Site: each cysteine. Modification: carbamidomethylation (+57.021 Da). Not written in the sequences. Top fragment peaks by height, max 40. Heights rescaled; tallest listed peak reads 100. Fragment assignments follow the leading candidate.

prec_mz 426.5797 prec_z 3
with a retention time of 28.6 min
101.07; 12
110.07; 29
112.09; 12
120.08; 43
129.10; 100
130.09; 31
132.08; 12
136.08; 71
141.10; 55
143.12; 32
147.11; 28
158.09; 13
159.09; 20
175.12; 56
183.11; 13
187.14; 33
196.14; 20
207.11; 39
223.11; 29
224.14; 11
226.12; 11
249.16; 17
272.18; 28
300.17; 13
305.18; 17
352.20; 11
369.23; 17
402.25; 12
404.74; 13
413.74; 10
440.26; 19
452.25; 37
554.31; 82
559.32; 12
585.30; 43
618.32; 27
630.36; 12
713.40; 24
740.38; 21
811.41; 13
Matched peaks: 112.09 imm(R-NH3); 120.08 imm(F); 129.10 y1-H2O; 130.09 y1-NH3; 147.11 y1; 305.18 y3; 404.74 y7(2+); 413.74 b7(2+); 452.25 y4; 585.30 b5; 713.40 b6
Putative IDs:
* LREADKIFGTK - high, 99%
Modified residues: none | Chemical formula: C57H96N16O17 | Theoretical neutral mass: 1276.7139 Da | Bond coverage: 6 of 10 | Observed mass: 1276.717 Da

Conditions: The sample originates from Streptomyces peucetius subsp. caesius. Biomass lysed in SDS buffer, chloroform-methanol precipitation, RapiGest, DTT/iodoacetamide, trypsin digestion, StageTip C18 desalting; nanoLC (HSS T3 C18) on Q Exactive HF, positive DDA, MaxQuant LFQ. Enzymatic digestion was performed using trypsin. How were the spectra acquired? On Q Exactive HF, using HCD.